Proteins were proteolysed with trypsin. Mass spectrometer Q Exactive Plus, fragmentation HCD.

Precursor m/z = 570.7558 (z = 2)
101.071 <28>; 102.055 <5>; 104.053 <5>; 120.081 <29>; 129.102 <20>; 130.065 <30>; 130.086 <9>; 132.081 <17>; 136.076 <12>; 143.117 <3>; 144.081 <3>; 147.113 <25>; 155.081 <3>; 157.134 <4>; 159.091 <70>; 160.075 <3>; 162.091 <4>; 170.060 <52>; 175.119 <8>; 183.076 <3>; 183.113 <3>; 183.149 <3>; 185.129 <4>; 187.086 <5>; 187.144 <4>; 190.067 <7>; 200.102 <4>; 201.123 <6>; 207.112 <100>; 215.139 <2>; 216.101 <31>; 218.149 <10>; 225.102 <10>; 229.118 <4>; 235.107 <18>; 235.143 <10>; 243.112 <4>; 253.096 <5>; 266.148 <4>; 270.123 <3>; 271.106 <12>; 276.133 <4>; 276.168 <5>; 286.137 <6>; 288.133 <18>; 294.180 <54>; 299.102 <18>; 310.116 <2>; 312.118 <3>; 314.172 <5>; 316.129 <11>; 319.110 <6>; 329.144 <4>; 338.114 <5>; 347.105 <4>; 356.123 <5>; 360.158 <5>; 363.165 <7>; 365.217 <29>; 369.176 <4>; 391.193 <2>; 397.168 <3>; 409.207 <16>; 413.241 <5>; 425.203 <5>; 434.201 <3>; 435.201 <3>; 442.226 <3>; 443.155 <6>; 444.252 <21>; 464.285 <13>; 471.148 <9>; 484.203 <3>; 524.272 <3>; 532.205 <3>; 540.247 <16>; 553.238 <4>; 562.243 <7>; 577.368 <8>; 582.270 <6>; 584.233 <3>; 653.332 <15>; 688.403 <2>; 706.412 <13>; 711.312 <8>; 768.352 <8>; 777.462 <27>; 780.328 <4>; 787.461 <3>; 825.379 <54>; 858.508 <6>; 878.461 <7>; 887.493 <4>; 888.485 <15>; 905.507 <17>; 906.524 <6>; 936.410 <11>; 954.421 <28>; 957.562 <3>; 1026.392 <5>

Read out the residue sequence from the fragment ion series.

Precursor: m/z 570.7558; charge: 2+; neutral mass: 1139.497 Da.

Take water plus a proton (19.018) as the start and read the y series from the C-terminus:
y1 147.113: +128.095 = K
y2 294.180: +147.067 = F
y3 409.207: +115.027 = D
y4 540.247: +131.040 = M
y5 653.332: +113.085 = L/I
y6 768.352: +115.020 = D
y7 825.379: +57.027 = G
y8 954.421: +129.042 = E
MH+ minus the last y ion: 186.08 = W

The peptide comes out as WEGDIMDFK, calculated mass 1139.496 Da. The mass differences alone cannot distinguish L from I.

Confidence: almost certain
Peak assignments:
102.06 E immonium
104.05 M immonium
120.08 F immonium
129.10 y1-H2O
130.09 y1-NH3
147.11 y1
159.09 W immonium
276.17 y2-H2O
286.14 int(GDI)
288.13 a2
294.18 y2
316.13 b2
360.16 int(DIM)
391.19 y3-H2O
409.21 y3
540.25 y4
562.24 parent-NH3++
653.33 y5
768.35 y6
825.38 y7
936.41 y8-H2O
954.42 y8
Probably mixed in: SFQAELVFAK (2+), giving y2 218.15, b2 235.11, b3 363.17, y3 365.22, b4 434.20, y4 464.29, y5 577.37, y6 706.41, y8 905.51